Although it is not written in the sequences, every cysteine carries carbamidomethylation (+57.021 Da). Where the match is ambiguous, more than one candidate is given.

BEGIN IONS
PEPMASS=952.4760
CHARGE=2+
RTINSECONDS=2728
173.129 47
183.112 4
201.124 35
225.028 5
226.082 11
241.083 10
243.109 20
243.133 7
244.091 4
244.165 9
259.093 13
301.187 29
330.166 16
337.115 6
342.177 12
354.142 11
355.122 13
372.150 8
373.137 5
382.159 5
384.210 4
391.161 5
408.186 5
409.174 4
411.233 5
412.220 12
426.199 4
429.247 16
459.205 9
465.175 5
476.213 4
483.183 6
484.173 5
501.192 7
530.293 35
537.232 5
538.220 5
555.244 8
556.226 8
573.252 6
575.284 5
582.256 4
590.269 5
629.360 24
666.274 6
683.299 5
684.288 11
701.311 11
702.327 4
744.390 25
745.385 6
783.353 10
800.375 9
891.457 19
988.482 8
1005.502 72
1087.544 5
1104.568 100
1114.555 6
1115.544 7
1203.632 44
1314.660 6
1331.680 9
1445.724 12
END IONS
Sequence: SLEENQVVNFDVTQGPK [0.99]
Precursor mass error: +2.7 ppm | Share of listed intensity explained: 88% | Backbone bonds with an ion: 14 of 16 | From protein: Cold-shock protein (OGH68_21120, A0ABY6ICN0) | Measured neutral mass: 1902.937 Da | Residues the ladder does not order: S1-L2, P16-K17
Peak assignments:
- 173.129: a2
- 183.112: b2-H2O
- 201.124: b2
- 226.082: int(EN-H2O)
- 241.083: int(EE-H2O)
- 243.109: int(NQ)
- 243.133: int(LE)
- 244.091: int(EN)
- 244.165: y2
- 259.093: int(EE)
- 301.187: y3
- 330.166: b3
- 342.177: int(NQV)
- 354.142: int(ENQ-H2O)
- 355.122: int(EEN-H2O)
- 372.150: int(ENQ)
- 373.137: int(EEN)
- 411.233: y4-H2O
- 412.220: y4-NH3
- 429.247: y4
- 459.205: b4
- 476.213: int(VNFD)
- 501.192: int(EENQ)
- 530.293: y5
- 555.244: b5-H2O
- 556.226: b5-NH3
- 573.252: b5
- 629.360: y6
- 683.299: b6-H2O
- 684.288: b6-NH3
- 701.311: b6
- 744.390: y7
- 783.353: b7-NH3
- 800.375: b7
- 891.457: y8
- 988.482: y9-NH3
- 1005.502: y9
- 1087.544: y10-NH3
- 1104.568: y10
- 1203.632: y11
- 1314.660: y12-NH3
- 1331.680: y12
- 1445.724: y13

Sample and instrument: Species sampled: Streptomyces peucetius subsp. caesius. Digested with trypsin. Fragment spectra were generated by HCD and measured on Q Exactive HF.